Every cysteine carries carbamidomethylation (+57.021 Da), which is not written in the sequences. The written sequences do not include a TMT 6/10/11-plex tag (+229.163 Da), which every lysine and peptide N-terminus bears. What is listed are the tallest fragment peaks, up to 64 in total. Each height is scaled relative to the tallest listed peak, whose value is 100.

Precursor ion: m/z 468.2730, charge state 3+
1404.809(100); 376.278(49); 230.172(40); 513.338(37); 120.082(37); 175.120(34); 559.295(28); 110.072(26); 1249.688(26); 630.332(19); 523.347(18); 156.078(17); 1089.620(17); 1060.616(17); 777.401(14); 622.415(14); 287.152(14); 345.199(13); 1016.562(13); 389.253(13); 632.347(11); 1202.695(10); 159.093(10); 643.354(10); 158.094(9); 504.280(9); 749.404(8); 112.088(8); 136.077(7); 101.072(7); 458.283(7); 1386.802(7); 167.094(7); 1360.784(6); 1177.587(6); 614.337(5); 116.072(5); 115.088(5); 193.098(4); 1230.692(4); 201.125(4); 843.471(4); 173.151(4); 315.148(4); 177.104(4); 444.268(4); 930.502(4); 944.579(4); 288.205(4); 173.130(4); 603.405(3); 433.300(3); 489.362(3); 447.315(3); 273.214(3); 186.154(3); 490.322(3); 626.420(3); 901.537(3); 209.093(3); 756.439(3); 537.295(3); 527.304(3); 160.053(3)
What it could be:
1. VDDAFLHK (very high)
PTMs: only the fixed ones
Mass error: -3.6 ppm
Cleavages seen: 6 of 7
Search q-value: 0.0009
Protein match: cytochrome-c oxidase (coxM, Q0JZI0)
Neutral mass: 1401.797 Da
Order taken from the database: V1-D2
Ions assigned: y1 = 376.278; y2 = 513.338; y3 = 626.420; b2 = 444.268; b3 = 559.295; b4 = 630.332; b5 = 777.401; a5 = 749.404; Imm-H = 110.072; Imm-F = 120.082; intact tag = 230.172

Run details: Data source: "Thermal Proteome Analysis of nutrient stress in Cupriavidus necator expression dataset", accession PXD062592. In terms of species, the sample is from Cupriavidus necator H16. Sample conditions: strain: H16; material: cells. Cleavage enzyme: trypsin. Recorded on Q Exactive. The peak lists were processed by MaxQuant, which moves fragments of known charge to their 1+ m/z.